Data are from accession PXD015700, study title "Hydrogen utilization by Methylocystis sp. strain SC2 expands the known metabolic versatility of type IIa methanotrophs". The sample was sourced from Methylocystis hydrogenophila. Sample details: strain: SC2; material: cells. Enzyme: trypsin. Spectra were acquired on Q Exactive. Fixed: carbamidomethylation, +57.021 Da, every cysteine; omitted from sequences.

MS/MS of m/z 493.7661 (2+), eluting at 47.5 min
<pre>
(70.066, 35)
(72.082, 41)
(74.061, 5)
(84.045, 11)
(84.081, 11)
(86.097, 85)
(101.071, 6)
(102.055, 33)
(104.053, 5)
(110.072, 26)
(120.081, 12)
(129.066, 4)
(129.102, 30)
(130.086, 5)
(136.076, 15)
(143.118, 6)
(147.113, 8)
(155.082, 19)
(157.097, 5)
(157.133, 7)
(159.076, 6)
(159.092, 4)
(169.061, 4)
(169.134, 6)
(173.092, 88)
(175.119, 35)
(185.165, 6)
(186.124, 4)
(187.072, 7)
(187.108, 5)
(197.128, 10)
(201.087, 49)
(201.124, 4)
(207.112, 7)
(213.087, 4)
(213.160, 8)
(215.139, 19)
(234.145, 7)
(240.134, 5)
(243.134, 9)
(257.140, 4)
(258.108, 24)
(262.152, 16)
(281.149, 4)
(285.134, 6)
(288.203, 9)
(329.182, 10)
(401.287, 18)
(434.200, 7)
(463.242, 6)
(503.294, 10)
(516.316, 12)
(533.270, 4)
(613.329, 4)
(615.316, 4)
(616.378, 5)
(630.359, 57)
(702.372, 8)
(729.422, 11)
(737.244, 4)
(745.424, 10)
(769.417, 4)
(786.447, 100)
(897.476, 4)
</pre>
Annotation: y1 +R 175.119 | y2 +I 288.203 | y3 +L 401.287 | y4 +D 516.316 | y5 +N 630.359 | y6 +V 729.422 | y7 +G 786.447 | b2 +AE 201.087 | b3 +G 258.108 | y5-NH3 613.329 | y7-NH3 769.417 | y8-H2O 897.476 | a2 173.092 | int(GV-CO) 129.102 | int(GV) 157.097 | int(EG-CO) 159.076 | int(EG-H2O) 169.061 | int(EG) 187.072 | imm V 72.082 | imm E-H2O 84.045 | imm L/I 86.097 | imm E 102.055
Peptide call: AEGVNDLIR 99%
Monoisotopic mass: 985.5193 Da | Mass error: -1.6 ppm | Intensity explained: 64% | Cleavages seen: 7 of 8 | Protein: DNA-protecting protein DprA (dprA, A0ABX6EKI3) | Protein positions: 265-273 | Residues the ladder does not order: A1-E2